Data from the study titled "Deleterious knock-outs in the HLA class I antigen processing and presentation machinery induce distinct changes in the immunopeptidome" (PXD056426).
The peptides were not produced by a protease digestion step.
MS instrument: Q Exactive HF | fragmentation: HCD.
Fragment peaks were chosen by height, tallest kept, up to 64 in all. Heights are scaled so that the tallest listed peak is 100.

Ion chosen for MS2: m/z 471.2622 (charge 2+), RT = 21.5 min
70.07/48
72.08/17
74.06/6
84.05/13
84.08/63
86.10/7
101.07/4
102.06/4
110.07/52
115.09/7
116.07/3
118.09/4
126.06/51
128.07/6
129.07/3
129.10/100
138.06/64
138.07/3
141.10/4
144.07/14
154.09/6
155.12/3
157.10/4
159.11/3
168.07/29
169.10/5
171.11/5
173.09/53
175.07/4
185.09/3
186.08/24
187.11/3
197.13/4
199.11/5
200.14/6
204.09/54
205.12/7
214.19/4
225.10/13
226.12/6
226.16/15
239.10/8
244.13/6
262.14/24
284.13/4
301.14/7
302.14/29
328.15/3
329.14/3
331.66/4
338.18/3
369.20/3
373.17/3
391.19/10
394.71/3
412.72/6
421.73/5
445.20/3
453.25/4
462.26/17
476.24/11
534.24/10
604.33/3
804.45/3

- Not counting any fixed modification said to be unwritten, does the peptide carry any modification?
  No, none to report.

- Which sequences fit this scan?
  HSIKPSSSV
Est. probability: 99%
Next best: none close

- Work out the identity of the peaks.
  imm. P = 70.07 | imm. V = 72.08 | imm. K-NH3 = 84.08 | imm. L/I = 86.10 | imm. H = 110.07 | y1 = 118.09 | y2-H2O = 187.11 | y2 = 205.12 | b2 = 225.10 | b3 = 338.18 | b7^2 = 369.20 | b8^2 = 412.72 | precursor-H2O^2 = 462.26 | y5 = 476.24 | y6 = 604.33 | y8 = 804.45

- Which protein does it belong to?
  GREB1-like protein (GREB1L, Q9C091), residues 248 to 256.

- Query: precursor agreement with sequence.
  The computed m/z is 471.2562; the error is therefore +12.8 ppm.